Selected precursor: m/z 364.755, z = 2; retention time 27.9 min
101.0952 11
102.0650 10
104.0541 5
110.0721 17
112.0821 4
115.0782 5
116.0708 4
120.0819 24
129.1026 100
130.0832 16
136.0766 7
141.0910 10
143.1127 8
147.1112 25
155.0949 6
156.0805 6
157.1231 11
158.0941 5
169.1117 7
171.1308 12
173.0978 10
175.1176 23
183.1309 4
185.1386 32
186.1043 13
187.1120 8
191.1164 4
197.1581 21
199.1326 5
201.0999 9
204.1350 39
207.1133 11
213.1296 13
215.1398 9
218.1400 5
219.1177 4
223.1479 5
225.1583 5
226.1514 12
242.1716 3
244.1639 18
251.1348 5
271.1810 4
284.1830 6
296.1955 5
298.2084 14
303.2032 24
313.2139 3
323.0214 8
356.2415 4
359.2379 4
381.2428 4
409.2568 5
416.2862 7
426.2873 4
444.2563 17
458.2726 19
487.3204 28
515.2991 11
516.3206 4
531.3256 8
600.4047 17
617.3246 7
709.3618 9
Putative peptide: KIALVGK
Est. probability: 0.99
Modifications: none; Calculated monoisotopic mass: 727.4956 Da; Explained intensity: 40%; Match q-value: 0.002; Measured neutral mass: 727.495 Da; Residues the ladder does not order: none
Annotated peaks:
129.1026 y1-18
204.1350 y2
487.3204 y5
147.1112 y1
303.2032 y3
244.1639 y5^2
600.4047 y6
130.0832 y1-17
298.2084 internal IAL
416.2862 y4
296.1955 b3-17
225.1583 b2-17
356.2415 parent-17^2

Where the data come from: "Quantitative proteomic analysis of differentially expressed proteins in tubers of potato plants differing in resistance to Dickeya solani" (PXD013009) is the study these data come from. The material is from Solanum tuberosum. Conditions of this sample: material: tuber tissue. Digestion of the proteins employed trypsin. Acquisition was done on Q Exactive.